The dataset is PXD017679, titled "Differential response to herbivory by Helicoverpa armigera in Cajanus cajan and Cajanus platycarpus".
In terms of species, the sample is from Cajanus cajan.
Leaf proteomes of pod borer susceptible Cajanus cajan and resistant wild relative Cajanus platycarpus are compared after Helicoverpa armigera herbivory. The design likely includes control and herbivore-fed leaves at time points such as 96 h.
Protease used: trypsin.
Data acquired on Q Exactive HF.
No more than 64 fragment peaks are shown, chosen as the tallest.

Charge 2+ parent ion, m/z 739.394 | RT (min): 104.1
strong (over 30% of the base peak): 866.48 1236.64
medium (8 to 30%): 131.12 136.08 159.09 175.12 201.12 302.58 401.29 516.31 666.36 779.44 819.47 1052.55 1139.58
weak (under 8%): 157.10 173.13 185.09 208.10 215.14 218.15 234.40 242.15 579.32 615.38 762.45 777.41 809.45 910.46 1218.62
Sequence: IQPSWSLSSIFGR (prob. 99%)
Chemical formula: C68H104N18O19; Theoretical neutral mass: 1476.7725 Da; Backbone bonds with an ion: 8 of 12; Protein match: GPI transamidase component PIG-T (KK1_008850, A0A151TRJ9); Residues: 241-253; Order not fixed by the main ion series: I1-Q2, S9-G12
Fragment annotation:
y11 1236.64
y8 866.48
y6 666.36
y9 1052.55
y10 1139.58
W immonium 159.09
int SL 201.12
y1 175.12
y7 779.44
y11-H2O 1218.62
int SL-CO 173.13
b2 242.15
int PS 185.09
y5 579.32
int PS-CO 157.10